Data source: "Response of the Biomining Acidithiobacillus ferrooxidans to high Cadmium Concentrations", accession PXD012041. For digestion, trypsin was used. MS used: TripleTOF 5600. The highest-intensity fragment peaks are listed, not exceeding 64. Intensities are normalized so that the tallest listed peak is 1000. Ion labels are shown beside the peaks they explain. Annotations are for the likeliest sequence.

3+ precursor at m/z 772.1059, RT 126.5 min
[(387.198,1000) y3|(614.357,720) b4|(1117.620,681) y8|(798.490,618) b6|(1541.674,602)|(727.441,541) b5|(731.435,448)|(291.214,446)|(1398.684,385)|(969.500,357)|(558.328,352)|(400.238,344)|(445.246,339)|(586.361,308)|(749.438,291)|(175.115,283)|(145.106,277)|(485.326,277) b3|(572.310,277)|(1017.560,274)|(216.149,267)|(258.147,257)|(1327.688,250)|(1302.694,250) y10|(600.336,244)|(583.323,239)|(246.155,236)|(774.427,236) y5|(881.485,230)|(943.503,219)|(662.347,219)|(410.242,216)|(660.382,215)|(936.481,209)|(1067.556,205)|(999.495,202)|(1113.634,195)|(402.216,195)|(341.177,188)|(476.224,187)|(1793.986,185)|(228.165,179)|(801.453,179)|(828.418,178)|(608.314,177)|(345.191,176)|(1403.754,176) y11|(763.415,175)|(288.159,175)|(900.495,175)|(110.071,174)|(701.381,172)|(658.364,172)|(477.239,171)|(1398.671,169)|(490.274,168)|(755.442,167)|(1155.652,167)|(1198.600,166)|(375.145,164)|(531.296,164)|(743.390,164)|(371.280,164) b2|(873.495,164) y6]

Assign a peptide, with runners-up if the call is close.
{"[iTRAQ4plex]-LLNEIALTGQPFVK[iTRAQ4plex]DPDR": 0.99}

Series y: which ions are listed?
y3, y5, y6, y8, y10 and y11.